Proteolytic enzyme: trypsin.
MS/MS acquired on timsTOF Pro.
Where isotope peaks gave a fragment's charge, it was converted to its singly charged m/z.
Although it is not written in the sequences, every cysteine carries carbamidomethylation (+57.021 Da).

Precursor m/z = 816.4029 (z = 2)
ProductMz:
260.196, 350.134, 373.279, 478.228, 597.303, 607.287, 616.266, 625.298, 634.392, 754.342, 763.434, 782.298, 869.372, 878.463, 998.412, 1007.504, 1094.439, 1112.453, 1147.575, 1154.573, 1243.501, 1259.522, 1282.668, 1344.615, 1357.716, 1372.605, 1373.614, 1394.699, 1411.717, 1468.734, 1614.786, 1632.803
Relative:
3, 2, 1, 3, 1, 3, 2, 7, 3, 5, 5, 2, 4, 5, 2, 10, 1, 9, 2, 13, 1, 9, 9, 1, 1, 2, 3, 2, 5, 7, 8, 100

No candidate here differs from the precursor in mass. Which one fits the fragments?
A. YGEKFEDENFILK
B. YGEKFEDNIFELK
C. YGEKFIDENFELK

A
How many b and y ions match? 19 for A, 14 for B and 10 for C.

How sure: confident
Fragment matches: 260.196 [y2] | 350.134 [b3] | 373.279 [y3] | 478.228 [b4] | 597.303 [a5] | 607.287 [b5-H2O] | 625.298 [b5] | 634.392 [y5] | 754.342 [b6] | 763.434 [y6] | 869.372 [b7] | 878.463 [y7] | 998.412 [b8] | 1007.504 [y8] | 1094.439 [b9-H2O] | 1112.453 [b9] | 1154.573 [y9] | 1259.522 [b10] | 1282.668 [y10] | 1344.615 [a11] | 1372.605 [b11] | 1373.614 [b11+i] | 1411.717 [y11] | 1468.734 [y12]